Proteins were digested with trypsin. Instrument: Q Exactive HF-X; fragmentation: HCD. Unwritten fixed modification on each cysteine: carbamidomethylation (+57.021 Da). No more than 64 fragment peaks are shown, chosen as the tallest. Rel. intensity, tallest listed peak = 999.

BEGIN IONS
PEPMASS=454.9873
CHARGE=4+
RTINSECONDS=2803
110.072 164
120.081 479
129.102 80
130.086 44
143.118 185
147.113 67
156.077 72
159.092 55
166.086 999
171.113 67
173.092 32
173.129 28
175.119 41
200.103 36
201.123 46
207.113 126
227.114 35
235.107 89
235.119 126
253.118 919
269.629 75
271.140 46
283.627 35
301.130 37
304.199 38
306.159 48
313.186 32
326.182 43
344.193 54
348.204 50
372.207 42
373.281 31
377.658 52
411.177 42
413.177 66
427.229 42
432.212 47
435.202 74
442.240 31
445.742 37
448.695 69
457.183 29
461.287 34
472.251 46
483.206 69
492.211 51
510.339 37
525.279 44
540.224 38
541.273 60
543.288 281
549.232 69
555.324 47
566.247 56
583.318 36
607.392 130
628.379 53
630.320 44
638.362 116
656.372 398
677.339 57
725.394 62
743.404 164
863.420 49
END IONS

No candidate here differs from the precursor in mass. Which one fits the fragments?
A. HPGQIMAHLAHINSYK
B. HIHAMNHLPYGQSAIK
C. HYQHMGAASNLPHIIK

C; HYQHMGAASNLPHIIK.

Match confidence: 99%
Annotation: 110.072 [imm(H)]; 129.102 [y1-H2O]; 130.086 [y1-NH3]; 147.113 [y1]; 283.627 [b4²⁺]; 301.130 [b2]; 304.199 [y5²⁺]; 373.281 [y3]; 377.658 [b6²⁺]; 411.177 [b3-H2O]; 413.177 [b7²⁺]; 448.695 [b8²⁺]; 483.206 [b9-H2O²⁺]; 492.211 [b9²⁺]; 510.339 [y4]; 540.224 [b10-H2O²⁺]; 549.232 [b10²⁺]; 566.247 [b4]; 607.392 [y5]